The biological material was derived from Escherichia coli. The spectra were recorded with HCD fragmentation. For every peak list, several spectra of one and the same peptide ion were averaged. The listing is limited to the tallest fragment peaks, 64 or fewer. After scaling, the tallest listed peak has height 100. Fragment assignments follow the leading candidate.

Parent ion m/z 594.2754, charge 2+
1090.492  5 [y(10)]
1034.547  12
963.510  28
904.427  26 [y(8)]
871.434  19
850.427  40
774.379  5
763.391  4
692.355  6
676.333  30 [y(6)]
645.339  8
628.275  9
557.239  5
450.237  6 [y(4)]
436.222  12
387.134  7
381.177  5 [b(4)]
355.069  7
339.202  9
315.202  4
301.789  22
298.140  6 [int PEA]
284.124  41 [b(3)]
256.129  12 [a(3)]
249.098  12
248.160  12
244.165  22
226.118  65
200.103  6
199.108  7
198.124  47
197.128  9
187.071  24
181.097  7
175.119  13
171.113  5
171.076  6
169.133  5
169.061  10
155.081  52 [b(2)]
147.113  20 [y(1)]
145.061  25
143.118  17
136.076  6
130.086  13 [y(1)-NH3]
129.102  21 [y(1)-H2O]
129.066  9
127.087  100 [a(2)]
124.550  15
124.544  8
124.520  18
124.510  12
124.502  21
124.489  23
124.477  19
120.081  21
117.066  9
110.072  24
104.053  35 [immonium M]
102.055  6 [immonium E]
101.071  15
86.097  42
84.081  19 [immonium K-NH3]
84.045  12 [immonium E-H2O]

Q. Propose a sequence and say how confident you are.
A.
* PGEPMPEATMK (99%)

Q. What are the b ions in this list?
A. b2, b3 and b4.

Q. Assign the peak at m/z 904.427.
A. m/z 904.427 is labelled y(8), which refers to the last 8 residues (PMPEATMK), charge 1+.

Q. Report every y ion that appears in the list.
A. y1, y4, y6, y8 and y10.